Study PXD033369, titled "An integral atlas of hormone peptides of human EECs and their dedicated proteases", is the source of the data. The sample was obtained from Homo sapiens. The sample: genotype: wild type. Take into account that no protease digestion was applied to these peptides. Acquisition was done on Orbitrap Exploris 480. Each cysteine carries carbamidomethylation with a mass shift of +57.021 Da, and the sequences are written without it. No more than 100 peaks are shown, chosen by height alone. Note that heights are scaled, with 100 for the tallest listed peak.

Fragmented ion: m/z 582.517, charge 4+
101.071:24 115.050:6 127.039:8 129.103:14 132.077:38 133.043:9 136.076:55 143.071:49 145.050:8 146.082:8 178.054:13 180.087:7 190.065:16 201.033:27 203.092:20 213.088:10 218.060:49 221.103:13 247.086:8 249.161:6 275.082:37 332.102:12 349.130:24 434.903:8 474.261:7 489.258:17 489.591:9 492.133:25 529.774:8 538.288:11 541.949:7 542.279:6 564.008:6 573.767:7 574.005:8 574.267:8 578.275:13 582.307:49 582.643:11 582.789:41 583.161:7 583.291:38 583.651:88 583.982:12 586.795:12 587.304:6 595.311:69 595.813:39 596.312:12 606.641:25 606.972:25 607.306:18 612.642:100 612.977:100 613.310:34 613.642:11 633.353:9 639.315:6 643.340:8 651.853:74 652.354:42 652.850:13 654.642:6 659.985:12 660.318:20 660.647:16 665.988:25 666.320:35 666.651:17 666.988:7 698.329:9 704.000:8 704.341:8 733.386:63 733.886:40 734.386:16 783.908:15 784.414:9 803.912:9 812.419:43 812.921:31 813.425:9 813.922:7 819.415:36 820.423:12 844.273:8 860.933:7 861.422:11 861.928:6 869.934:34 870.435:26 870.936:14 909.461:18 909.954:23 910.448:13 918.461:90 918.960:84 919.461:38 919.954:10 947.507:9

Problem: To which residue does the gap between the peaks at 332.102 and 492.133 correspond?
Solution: The match is cysteine (C) with carbamidomethylation: gap 160.031, residue mass 160.031.

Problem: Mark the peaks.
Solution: 633.353: y5; 819.415: y7 +GE; 947.507: y8 +K; 474.261: y8(2+); 538.288: y9(2+) +Q; 595.311: y10(2+) +N; 651.853: y11(2+) +L; 434.903: y11(3+); 733.386: y12(2+) +Y; 489.258: y12(3+); 783.908: y13(2+) +T; 812.419: y14(2+) +G; 541.949: y14(3+); 869.934: y15(2+) +D; 918.461: y16(2+) +P; 612.642: y16(3+); 665.988: y17(3+) +C; 704.000: y18(3+) +N; 218.060: b2 +GC; 332.102: b3 +N; 492.133: b4 +C; 529.774: y9-17(2+); 586.795: y10-17(2+); 643.340: y11-17(2+); 803.912: y14-17(2+); 860.933: y15-18(2+); 861.422: y15-17(2+); 909.461: y16-18(2+); 909.954: y16-17(2+); 844.273: b8-18; 190.065: a2; 213.088: internal PD; 247.086: internal CN-28; 275.082: internal CN; 101.071: imm. Q; 133.043: imm. C(cam); 136.076: imm. Y; 489.591: y12(3+) 13C; 542.279: y14(3+) 13C; 595.813: y10(2+) 13C; 596.312: y10(2+) 13C2; 612.977: y16(3+) 13C; 613.310: y16(3+) 13C2; 613.642: y16(3+) 13C3; 652.354: y11(2+) 13C; 652.850: y11(2+) 13C2; 666.320: y17(3+) 13C; 666.651: y17(3+) 13C2; 666.988: y17(3+) 13C3; 704.341: y18(3+) 13C; 733.886: y12(2+) 13C; 734.386: y12(2+) 13C2; 784.414: y13(2+) 13C; 812.921: y14(2+) 13C; 813.425: y14(2+) 13C2; 813.922: y14(2+) 13C3; 820.423: y7 13C; 861.928: y15-17(2+) 13C; 870.435: y15(2+) 13C; 870.936: y15(2+) 13C2; 910.448: y16-17(2+) 13C; 918.960: y16(2+) 13C; 919.461: y16(2+) 13C2; 919.954: y16(2+) 13C3

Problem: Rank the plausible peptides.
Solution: GCNCPDGTYLNQKGECVRKA 99%